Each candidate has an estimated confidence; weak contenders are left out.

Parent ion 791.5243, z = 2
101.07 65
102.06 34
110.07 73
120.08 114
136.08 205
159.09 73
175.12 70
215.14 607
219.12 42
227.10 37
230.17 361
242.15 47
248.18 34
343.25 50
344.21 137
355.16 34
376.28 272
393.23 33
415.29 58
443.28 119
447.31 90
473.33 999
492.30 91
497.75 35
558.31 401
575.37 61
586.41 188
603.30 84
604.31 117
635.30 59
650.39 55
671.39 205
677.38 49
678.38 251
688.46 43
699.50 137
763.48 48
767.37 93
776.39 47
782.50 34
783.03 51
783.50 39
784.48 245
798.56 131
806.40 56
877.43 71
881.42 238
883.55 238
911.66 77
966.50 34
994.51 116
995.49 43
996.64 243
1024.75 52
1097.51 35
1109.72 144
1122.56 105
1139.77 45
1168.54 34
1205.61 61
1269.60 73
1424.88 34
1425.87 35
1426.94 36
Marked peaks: 376.28 (y1), 473.33 (y2), 586.41 (y3), 699.50 (y4), 798.56 (y5), 911.66 (y6), 1024.75 (y7), 1139.77 (y8), 344.21 (b1), 443.28 (b2), 558.31 (b3), 671.39 (b4), 784.48 (b5), 883.55 (b6), 996.64 (b7), 1109.72 (b8), 415.29 (a2), 230.17 (intact tag)
Peptide: [TMT6plex]-NVDIIVLLPK[TMT6plex]
Reliability: 99%
Mods: a TMT 6/10/11-plex tag on the N-terminus and a TMT 6/10/11-plex tag on K10 | Chemical formula: C69[13C]8H134N14[15N]2O18 | Bonds covered: 9 of 9 | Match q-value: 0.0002 | Protein: Threonine synthase-like 2 (Thnsl2, Q5M7T9) | Species: Rattus norvegicus

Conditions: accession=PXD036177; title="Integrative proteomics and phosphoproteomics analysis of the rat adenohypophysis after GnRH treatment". The sample was sourced from Rattus norvegicus. Recorded for this sample: material: adenohypophysis; multiplexed conditions: negative control and GnRH (gonadorelin) treated. Digestion was done with trypsin. The peptide ions were fragmented by HCD; the mass spectrometer was Q Exactive HF.